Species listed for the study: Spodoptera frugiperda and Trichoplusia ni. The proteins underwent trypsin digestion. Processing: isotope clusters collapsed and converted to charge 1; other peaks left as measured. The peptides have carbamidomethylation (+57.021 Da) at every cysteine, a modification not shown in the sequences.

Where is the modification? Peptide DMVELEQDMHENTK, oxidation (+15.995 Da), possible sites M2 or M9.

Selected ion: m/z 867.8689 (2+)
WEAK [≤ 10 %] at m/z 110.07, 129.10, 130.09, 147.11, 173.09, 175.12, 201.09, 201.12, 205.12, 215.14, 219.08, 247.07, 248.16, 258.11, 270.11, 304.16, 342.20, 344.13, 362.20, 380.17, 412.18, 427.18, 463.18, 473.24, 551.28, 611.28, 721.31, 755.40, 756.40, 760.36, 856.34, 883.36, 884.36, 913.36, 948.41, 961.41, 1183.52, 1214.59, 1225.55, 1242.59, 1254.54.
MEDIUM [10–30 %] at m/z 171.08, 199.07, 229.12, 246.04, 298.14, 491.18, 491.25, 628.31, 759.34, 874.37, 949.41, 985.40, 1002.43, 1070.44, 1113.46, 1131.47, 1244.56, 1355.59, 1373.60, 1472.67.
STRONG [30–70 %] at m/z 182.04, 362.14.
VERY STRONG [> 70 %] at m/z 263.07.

Localization to M2 is in line with b2 at 263.07, b3 at 362.14 and y10 at 1244.56; localization to M9 is not. The site is M2: DM(ox)VELEQDMHENTK.

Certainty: secure, 99%
Peak assignments: b2 (263.07), b3 (362.14), y10 (1244.56), y9 (1131.47), y11 (1373.60), y5 (628.31), y11-H2O (1355.59), b4 (491.18), int. VE (229.12), y9-H2O (1113.46), y7 (874.37), y4 (491.25), y6 (759.34), b2-CH4SO (199.07), y8-NH3 (985.40), y8 (1002.43), y12 (1472.67), b3-CH4SO (298.14), y3 (362.20), y1 (147.11), y1-H2O (129.10), b4-CH4SO (427.18), int. DM (247.07), Imm-H (110.07), y2 (248.16), int. EQ (258.11), y1-NH3 (130.09), int. DM-CO (219.08), b3-H2O (344.13), y4-H2O (473.24), a4 (463.18), int. VEL (342.20), int. VE-CO (201.12), y5-NH3 (611.28)